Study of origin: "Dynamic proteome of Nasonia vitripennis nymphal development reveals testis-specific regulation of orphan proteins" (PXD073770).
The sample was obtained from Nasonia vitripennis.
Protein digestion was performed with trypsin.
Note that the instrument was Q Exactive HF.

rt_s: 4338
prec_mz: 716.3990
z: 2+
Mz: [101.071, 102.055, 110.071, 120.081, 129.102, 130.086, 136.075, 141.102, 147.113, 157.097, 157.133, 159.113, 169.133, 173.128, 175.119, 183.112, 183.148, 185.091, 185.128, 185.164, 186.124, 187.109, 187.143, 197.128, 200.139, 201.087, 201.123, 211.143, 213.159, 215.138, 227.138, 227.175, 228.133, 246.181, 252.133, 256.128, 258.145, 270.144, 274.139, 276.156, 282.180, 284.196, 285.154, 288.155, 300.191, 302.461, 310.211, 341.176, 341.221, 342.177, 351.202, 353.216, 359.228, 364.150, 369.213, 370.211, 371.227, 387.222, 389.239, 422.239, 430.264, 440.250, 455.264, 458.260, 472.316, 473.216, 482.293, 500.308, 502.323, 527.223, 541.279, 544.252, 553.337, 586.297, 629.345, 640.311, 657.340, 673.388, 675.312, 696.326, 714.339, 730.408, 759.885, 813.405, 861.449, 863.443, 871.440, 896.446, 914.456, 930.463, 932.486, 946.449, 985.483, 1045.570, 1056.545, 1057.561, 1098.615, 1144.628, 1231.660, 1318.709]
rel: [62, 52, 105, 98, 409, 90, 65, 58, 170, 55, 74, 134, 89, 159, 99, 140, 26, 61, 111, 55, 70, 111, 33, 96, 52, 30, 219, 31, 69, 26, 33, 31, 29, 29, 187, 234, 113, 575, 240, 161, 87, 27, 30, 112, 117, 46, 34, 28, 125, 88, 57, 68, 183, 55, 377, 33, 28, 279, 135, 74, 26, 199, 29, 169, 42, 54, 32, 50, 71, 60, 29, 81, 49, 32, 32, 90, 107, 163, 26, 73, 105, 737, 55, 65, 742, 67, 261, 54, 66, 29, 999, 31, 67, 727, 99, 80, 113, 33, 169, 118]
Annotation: 147.113 is y1 +K, 276.156 is y2 +E, 389.239 is y3 +I, 502.323 is y4 +L, 673.388 is y6 +GN, 730.408 is y7 +G, 861.449 is y8 +M, 932.486 is y9 +A, 1045.570 is y10 +L, 1144.628 is y11 +V, 1231.660 is y12 +S, 1318.709 is y13 +S, 201.123 is b2 +IS, 288.155 is b3 +S, 387.222 is b4 +V, 500.308 is b5 +L, 930.463 is b10, 129.102 is y1-H2O, 130.086 is y1-NH3, 258.145 is y2-H2O, 371.227 is y3-H2O, 183.112 is b2-H2O, 270.144 is b3-H2O, 369.213 is b4-H2O, 482.293 is b5-H2O, 553.337 is b6-H2O, 173.128 is a2, 359.228 is a4, 157.133 is int LA-CO, 159.113 is int SV-CO, 185.128 is int LA, 185.164 is int VL-CO, 187.109 is int SV, 200.139 is int NL-CO, 213.159 is int VL, 227.175 is int LI, 228.133 is int NL, 256.128 is int SSV-H2O, 274.139 is int SSV, 282.180 is int SVL-H2O, 284.196 is int VLA, 285.154 is int GNL, 300.191 is int SVL, 341.221 is int NLI, 342.177 is int GGNL, 102.055 is imm. E
ID: ISSVLAMGGNLIEK
P(correct): 0.99
Modifications: none; Elemental formula: C62H110N16O20S; Theoretical neutral mass: 1430.7803 Da; Mass error: +2.2 ppm; Share of listed intensity explained: 70%; Bond coverage: 12 of 13; Precursor neutral mass: 1430.783 Da